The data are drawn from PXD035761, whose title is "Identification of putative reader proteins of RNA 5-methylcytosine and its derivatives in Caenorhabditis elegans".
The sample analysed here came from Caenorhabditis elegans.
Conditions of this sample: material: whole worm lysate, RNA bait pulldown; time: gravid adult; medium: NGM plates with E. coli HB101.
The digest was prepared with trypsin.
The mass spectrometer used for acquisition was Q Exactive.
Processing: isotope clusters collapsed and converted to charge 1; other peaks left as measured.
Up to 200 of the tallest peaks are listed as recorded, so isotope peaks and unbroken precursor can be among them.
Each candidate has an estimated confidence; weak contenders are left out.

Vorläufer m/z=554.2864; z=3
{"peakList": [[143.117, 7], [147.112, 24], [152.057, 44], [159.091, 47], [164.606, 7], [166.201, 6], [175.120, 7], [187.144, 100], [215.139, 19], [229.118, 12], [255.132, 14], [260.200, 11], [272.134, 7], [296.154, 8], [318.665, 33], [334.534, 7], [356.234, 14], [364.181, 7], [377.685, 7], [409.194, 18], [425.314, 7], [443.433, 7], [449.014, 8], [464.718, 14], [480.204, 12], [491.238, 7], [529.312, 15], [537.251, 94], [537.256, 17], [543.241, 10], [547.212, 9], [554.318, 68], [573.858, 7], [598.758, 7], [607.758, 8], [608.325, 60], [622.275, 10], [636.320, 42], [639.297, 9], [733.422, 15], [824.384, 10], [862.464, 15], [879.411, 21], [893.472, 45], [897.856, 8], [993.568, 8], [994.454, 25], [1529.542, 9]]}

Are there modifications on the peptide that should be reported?
Negative.

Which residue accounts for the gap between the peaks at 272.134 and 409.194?
Taking the difference yields 137.060, in agreement with histidine (H), residue mass 137.059.

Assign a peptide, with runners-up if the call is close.
1. DRHQVYESSLWLK [0.99]

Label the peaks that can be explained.
537.251 = b4, 608.325 = a5, 159.091 = W immonium, 636.320 = b5, 318.665 = b5²⁺, 147.112 = y1, 409.194 = b3, 733.422 = y6, 862.464 = y7, 464.718 = b7²⁺, 260.200 = y2, 272.134 = b2

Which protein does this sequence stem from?
RNA polymerase-associated protein CTR9 (ctr-9, Q03560), residues 572 to 584.

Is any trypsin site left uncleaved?
1 missed, following R2.

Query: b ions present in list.
b2, b3, b4, b5 and b7.